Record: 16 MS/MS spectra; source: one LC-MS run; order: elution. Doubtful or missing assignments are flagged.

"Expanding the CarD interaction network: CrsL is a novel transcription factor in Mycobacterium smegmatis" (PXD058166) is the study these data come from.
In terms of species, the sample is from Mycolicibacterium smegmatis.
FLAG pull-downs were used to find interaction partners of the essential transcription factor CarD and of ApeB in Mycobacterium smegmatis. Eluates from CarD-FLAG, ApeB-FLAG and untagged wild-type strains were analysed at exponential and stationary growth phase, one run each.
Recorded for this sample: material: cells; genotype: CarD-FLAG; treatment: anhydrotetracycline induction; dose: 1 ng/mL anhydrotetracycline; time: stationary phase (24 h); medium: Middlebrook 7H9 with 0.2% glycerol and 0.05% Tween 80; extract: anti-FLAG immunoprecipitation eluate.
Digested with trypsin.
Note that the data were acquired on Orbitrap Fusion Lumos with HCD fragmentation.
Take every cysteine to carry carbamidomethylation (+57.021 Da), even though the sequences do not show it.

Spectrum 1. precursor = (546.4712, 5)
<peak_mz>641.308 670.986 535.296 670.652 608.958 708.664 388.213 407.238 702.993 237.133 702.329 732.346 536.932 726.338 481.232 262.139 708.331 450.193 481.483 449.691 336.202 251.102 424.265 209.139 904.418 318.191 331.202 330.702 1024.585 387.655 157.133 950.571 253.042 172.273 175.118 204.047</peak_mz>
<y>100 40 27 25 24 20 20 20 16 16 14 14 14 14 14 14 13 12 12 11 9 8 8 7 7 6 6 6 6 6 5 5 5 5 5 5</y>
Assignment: HVVAQANSPTDENGRFTEDRVMVR
Confidence in the match: 90%
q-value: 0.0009
What each peak is: {"y1": 175.118, "a2": 209.139, "b2": 237.133, "b3-H2O": 318.191, "y5++": 330.702, "b3": 336.202, "y6++": 388.213, "b4": 407.238, "b5": 535.296, "y13+++": 536.932, "b17+++": 608.958, "y16+++": 641.308, "y18+++": 708.331, "y18+++ 13C": 708.664, "b17-NH3++": 904.418}

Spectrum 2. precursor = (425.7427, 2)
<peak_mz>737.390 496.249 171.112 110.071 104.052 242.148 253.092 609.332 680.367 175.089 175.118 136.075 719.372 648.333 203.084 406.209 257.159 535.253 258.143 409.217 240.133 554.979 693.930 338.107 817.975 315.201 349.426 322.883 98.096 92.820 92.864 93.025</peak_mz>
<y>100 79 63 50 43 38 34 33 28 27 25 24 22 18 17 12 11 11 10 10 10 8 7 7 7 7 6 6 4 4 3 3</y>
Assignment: IGAISYAR
Confidence in the match: 99%
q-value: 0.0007
What each peak is: {"immonium Y": 136.075, "b2": 171.112, "y1": 175.118, "b3": 242.148, "y3": 409.217, "y4": 496.249, "y5": 609.332, "y6": 680.367, "y7-H2O": 719.372, "y7": 737.390}

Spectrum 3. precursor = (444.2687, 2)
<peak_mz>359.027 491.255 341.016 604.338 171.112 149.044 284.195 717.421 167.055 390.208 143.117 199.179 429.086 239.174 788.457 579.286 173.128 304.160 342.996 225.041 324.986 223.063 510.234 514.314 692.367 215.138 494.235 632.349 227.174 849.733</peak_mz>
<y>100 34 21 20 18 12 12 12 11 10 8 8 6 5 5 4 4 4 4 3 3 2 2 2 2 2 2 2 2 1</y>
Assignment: VALITGASR
Confidence in the match: 99%
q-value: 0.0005
What each peak is: {"a2": 143.117, "b2": 171.112, "b3": 284.195, "y4": 390.208, "y5": 491.255, "y6": 604.338, "y7": 717.421, "y8": 788.457}

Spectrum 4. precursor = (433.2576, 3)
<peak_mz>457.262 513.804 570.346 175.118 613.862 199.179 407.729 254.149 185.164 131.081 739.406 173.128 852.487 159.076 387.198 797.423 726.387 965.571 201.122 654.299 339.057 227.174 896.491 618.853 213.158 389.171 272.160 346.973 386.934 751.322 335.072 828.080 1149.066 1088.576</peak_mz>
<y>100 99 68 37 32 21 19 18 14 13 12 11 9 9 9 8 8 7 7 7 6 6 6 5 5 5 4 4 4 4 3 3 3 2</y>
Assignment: ASLIVATRVPDR
Confidence in the match: 99%
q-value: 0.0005
What each peak is: {"a2": 131.081, "b2": 159.076, "int(SL-CO)": 173.128, "y1": 175.118, "int(IV-CO)": 185.164, "int(LI-CO)": 199.179, "int(SL)": 201.122, "int(IV)": 213.158, "int(LI)": 227.174, "b3-H2O": 254.149, "b3": 272.160, "y3": 387.198, "y7++": 407.729, "y8++": 457.262, "y9++": 513.804, "y10++": 570.346, "y11++": 613.862, "y6-NH3": 726.387, "y7-NH3": 797.423, "y8-NH3": 896.491}

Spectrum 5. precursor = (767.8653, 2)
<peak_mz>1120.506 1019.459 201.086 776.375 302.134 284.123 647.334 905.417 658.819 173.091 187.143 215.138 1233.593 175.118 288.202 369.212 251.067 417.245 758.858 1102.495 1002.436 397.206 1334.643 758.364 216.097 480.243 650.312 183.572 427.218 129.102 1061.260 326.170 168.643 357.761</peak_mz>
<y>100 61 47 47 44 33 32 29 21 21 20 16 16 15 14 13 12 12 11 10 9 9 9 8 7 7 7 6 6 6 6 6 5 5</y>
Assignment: AETLTNEETEELR
Confidence in the match: 99%
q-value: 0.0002
What each peak is: {"a2": 173.091, "y1": 175.118, "int(TL-CO)": 187.143, "b2": 201.086, "int(TL)": 215.138, "int(TN)": 216.097, "b3-H2O": 284.123, "y2": 288.202, "b3": 302.134, "b4-H2O": 397.206, "y3": 417.245, "y5": 647.334, "y11-H2O++": 658.819, "y6-H2O": 758.364, "precursor-H2O++": 758.858, "y6": 776.375, "y7": 905.417, "y8-NH3": 1002.436, "y8": 1019.459, "y9-H2O": 1102.495, "y9": 1120.506, "y10": 1233.593, "y11": 1334.643}

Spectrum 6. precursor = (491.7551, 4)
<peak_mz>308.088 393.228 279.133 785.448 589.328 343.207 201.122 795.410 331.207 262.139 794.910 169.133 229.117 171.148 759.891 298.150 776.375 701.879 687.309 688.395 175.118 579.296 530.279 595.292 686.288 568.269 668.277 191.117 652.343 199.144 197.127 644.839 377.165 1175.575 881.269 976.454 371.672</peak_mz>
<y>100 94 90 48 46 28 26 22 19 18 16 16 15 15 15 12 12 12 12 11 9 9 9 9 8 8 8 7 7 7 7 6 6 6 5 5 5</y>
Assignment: VEFADVSRPGTPLHDPAR
Confidence in the match: 90%
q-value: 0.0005
What each peak is: {"y1": 175.118, "a2": 201.122, "b2": 229.117, "y5++": 298.150, "y3": 343.207, "y15+++": 530.279, "y16+++": 579.296, "y5": 595.292, "y12++": 652.343, "y13++": 701.879, "y15++": 794.910, "y15++ 13C": 795.410}

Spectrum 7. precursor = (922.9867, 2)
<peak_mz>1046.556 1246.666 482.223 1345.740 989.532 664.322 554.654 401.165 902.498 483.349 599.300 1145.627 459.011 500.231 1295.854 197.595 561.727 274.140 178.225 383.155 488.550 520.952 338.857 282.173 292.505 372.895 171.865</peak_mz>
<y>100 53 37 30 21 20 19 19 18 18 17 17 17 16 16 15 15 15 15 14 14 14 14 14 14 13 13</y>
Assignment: SPESVVTVGSGGSATLQIR
Confidence in the match: 90%
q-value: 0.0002
What each peak is: {"b4-H2O": 383.155, "b4": 401.165, "b5-H2O": 482.223, "b5": 500.231, "b6": 599.300, "y9": 902.498, "y10": 989.532, "y11": 1046.556, "y12": 1145.627, "y13": 1246.666, "y14": 1345.740}

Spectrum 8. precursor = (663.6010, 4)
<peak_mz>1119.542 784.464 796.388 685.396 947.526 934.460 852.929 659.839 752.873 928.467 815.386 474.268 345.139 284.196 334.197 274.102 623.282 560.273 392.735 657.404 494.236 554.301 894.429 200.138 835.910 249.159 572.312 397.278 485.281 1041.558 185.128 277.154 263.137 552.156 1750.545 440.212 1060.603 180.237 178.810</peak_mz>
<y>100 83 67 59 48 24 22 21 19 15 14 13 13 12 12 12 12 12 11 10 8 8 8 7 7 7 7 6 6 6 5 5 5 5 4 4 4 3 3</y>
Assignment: RGATVSLVYLSADAKPGATGLESTMR
Confidence in the match: 90%
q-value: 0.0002
What each peak is: {"int(AK)": 200.138, "int(YL-CO)": 249.159, "int(VY)": 263.137, "int(SAD)": 274.102, "int(YL)": 277.154, "b7-H2O++": 334.197, "int(SADA)": 345.139, "b8++": 392.735, "b9++": 474.268, "b5": 485.281, "y4": 494.236, "b6-H2O": 554.301, "y11++": 560.273, "b6": 572.312, "y5": 623.282, "a7": 657.404, "y13++": 659.839, "b7": 685.396, "y15++": 752.873, "b8": 784.464, "y16++": 796.388, "y17++": 852.929, "y8": 894.429, "y18++": 934.460, "b9": 947.526, "b10": 1060.603, "y11": 1119.542}

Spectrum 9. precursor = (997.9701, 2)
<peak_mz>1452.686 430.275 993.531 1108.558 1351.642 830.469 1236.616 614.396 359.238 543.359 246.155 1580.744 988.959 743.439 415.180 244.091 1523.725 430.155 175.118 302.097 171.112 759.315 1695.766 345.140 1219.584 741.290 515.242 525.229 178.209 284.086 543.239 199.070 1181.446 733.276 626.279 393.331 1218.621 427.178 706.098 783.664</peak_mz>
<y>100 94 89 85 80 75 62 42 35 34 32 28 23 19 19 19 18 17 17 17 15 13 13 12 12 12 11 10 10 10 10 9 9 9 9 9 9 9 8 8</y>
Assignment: LGEDGATDQDYSEAIALAR
Confidence in the match: 99%
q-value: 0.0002
What each peak is: {"b2": 171.112, "y1": 175.118, "int(DQ)": 244.091, "y2": 246.155, "int(GED-H2O)": 284.086, "int(GED)": 302.097, "int(TDQ)": 345.140, "y3": 359.238, "b4": 415.180, "y4": 430.275, "a6": 515.242, "b6-H2O": 525.229, "b6": 543.239, "y5": 543.359, "y6": 614.396, "b7-H2O": 626.279, "y7": 743.439, "b8": 759.315, "y8": 830.469, "precursor-H2O++": 988.959, "y9": 993.531, "y10": 1108.558, "y11-NH3": 1219.584, "y11": 1236.616, "y12": 1351.642, "y13": 1452.686, "y14": 1523.725, "y15": 1580.744, "y16": 1695.766}

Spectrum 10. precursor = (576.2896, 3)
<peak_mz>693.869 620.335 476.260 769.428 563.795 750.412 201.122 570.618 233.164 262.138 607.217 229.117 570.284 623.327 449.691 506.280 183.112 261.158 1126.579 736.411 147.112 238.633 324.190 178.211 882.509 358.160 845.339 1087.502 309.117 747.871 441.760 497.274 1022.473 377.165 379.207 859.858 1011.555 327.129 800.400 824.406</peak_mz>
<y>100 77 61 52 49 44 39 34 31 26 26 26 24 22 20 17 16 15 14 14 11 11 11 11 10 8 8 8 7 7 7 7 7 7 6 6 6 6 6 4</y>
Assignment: QSQEQFDKLFPGFR
Confidence in the match: 90%
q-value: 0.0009
What each peak is: {"y4++": 238.633, "b3-NH3": 327.129, "y3": 379.207, "y4": 476.260, "precursor-H2O+++": 570.284, "precursor-H2O+++ 13C": 570.618, "y5": 623.327, "y6": 736.411, "y12-NH3++": 747.871, "b7-H2O": 845.339, "b9-NH3": 1087.502}
Likely co-fragmented peptide: EVIFLDELPRNPTGK (3+, m/z 576.65): y1 147.112, b2 229.117, y7 769.428, y8 882.509, y9 1011.555, y10 1126.579

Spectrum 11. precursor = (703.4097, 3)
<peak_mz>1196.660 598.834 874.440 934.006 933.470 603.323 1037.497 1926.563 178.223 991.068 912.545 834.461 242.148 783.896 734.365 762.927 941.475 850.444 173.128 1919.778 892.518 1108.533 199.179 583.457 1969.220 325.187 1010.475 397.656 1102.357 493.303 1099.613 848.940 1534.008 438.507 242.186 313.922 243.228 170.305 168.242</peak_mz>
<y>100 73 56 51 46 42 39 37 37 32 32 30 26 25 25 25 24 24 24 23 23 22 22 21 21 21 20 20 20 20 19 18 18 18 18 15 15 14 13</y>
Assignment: KLTVAATQVPHAEILEFIK
Confidence in the match: 60%
Other candidates: anything else, 40%
What each peak is: {"int(VAA)": 242.148, "b2": 242.186, "int(QVP)": 325.187, "y10++": 598.834, "y13++": 762.927, "b9": 912.545, "y17++": 934.006, "y9": 1099.613, "y10": 1196.660}

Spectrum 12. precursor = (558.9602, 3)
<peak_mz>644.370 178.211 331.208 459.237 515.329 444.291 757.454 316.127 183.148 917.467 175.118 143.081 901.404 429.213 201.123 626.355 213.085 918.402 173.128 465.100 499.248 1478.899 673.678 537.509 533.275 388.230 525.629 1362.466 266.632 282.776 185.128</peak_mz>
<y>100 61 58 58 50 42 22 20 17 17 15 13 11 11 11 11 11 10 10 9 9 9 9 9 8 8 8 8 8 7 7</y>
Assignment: AASSLSGGADTLEALGVR
Confidence in the match: 90%
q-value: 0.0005
What each peak is: {"b2": 143.081, "int(SL-CO)": 173.128, "y1": 175.118, "int(AL)": 185.128, "int(SL)": 201.123, "y3": 331.208, "y4": 444.291, "b6-H2O": 499.248, "y5": 515.329, "y6-H2O": 626.355, "y6": 644.370, "y7": 757.454}

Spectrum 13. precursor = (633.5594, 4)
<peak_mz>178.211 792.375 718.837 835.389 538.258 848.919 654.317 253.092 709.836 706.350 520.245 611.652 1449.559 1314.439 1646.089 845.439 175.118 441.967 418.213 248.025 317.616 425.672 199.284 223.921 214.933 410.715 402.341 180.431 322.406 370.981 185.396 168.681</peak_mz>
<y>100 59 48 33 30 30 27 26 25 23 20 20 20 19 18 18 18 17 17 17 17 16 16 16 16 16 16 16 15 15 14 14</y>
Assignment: DHIATPAELFENATDYVPTDRR
Confidence in the match: 90%
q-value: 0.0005
What each peak is: {"y1": 175.118, "b2": 253.092, "b5-H2O": 520.245, "b5": 538.258, "y11++": 654.317, "b7": 706.350, "y12-H2O++": 709.836, "y12++": 718.837, "y13++": 792.375, "b8": 835.389, "y14++": 848.919}

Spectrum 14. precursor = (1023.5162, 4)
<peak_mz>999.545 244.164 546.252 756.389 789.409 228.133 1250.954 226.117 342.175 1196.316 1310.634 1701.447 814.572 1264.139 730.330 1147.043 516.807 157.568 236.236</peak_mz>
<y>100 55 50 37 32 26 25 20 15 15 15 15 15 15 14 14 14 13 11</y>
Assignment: LNNPQPGTDYDWNRPIKLDEPGINGSTVPLPYGLDPK
Confidence in the match: 60%
Other candidates: anything else, 40%
What each peak is: {"int(PQ)": 226.117, "b2": 228.133, "y2": 244.164, "b3": 342.175, "int(PYGLD)": 546.252, "y7": 789.409, "y9": 999.545}

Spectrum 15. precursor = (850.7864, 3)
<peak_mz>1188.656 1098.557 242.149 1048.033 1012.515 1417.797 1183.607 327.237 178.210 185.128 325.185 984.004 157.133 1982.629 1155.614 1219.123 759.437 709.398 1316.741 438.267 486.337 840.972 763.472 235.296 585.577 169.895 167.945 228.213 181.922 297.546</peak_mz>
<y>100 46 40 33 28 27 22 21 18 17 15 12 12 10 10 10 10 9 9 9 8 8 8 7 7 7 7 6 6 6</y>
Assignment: IAGLTAGGDDYVTKPFSLEEVVLR
Confidence in the match: 90%
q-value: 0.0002
What each peak is: {"a2": 157.133, "b2": 185.128, "b3": 242.149, "b5-H2O": 438.267, "y4": 486.337, "y12++": 709.398, "y17++": 984.004, "y18++": 1012.515, "y19++": 1048.033, "y20++": 1098.557, "y22++": 1183.607, "y10": 1188.656, "y23++": 1219.123, "y11": 1316.741, "y12": 1417.797}

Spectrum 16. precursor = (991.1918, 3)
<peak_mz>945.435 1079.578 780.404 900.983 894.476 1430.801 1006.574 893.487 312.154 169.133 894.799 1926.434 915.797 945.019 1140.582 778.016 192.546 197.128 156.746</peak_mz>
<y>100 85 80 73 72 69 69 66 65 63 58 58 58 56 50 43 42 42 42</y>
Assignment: ILPVEDM(+15.99)PFLPDGTPVDIILNTHGVPR
Confidence in the match: 60%
Other candidates: anything else, 40%
What each peak is: {"int(PVD)": 312.154, "y7": 780.404, "y8": 893.487, "y17++": 900.983, "y25+++": 915.797, "y9": 1006.574, "y20++": 1079.578, "y13": 1430.801}